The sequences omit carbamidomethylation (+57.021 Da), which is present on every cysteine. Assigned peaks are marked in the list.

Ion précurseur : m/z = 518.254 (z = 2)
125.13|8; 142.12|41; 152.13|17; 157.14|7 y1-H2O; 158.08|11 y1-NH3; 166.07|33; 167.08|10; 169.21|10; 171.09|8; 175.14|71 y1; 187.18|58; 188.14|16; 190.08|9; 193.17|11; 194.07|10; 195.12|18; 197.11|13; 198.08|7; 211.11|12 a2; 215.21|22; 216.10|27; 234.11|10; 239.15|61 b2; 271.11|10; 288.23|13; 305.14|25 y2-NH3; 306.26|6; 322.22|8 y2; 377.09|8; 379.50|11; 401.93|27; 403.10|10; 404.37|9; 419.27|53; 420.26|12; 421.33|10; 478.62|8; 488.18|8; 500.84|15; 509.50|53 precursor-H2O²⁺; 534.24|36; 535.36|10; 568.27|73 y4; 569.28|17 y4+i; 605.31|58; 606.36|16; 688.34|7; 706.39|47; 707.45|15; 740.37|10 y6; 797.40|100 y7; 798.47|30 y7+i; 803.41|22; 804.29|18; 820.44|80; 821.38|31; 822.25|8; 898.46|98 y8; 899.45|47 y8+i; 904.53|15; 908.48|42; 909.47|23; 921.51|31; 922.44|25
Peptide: HTGGDFVFR, probability 0.99
Modified residues: none
Monoisotopic mass: 1034.4934 Da
Bond coverage: 6 of 8
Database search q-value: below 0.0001
Source protein: Glutamate--tRNA ligase (gltX, A0QUY7)
Observed mass: 1034.493 Da
Residues whose order the peaks leave open: G4-D5, F6-V7

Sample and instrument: Organism(s): Mycolicibacterium smegmatis. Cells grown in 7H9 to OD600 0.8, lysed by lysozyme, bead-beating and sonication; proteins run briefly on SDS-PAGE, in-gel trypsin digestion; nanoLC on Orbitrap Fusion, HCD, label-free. Sample conditions: material: whole cells; medium: Middlebrook 7H9; time: mid-exponential phase (OD600 0.8); genotype: wild type. Enzyme used for proteolysis: trypsin. The instrument used was Orbitrap Fusion. Fragment tolerance: 0.5 m/z.